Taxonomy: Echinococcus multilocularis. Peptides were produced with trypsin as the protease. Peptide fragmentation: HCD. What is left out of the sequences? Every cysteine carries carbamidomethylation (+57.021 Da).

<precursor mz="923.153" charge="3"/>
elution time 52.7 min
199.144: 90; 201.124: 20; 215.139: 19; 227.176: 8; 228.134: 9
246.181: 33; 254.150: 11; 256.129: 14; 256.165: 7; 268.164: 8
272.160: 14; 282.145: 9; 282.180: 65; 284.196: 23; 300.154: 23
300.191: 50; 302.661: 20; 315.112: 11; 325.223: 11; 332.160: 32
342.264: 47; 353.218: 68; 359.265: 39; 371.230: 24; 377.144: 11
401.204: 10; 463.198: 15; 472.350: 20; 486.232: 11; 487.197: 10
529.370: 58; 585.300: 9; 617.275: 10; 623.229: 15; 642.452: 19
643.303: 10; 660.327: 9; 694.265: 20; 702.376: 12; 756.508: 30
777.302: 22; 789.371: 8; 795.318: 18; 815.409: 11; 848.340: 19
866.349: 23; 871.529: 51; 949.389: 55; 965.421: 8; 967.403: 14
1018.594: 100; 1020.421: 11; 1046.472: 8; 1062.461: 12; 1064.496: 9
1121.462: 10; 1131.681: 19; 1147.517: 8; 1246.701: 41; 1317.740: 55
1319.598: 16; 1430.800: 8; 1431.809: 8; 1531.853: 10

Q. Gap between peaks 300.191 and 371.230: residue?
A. The peaks are 71.039 apart, matching alanine (A) with residue mass 71.037.

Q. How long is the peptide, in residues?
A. 26 residues long.

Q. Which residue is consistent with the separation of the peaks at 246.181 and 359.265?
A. Observed 113.084, residue mass 113.084, matched to leucine or isoleucine (L/I).

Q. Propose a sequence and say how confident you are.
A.
* VVTAPAYMCATATIADIFDNIGLLVK	firm

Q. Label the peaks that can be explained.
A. b2 at 199.144, int. VT at 201.124, int. TI at 215.139, int. LL at 227.176, int. NI at 228.134, y2 at 246.181, int. VTA-H2O at 254.150, int. VTA at 272.160, b3-H2O at 282.180, int. IGL at 284.196, int. IAD at 300.154, b3 at 300.191, int. PAY at 332.160, b4-H2O at 353.218, y3 at 359.265, b4 at 371.230, int. FDN at 377.144, int. TIAD at 401.204, int. PAYM at 463.198, y4 at 472.350, y5 at 529.370, int. PAYMC at 623.229, y6 at 642.452, int. PAYMCA at 694.265, b7 at 702.376, y7 at 756.508, b8-H2O at 815.409, y8 at 871.529, y9 at 1018.594, b10-H2O at 1046.472, b10 at 1064.496, y10 at 1131.681, b11-H2O at 1147.517, y11 at 1246.701, y12 at 1317.740, b13-H2O at 1319.598, y13 at 1430.800, y13 isotope at 1431.809, y14 at 1531.853

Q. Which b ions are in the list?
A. b2, b3, b4, b7 and b10.

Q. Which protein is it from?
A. ES1 protein mitochondrial (EmuJ_000999800, A0A068YBX1), residues 214 to 239.

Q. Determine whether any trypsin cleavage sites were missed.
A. None.

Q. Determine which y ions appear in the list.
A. y2, y3, y4, y5, y6, y7, y8, y9, y10, y11, y12, y13 and y14.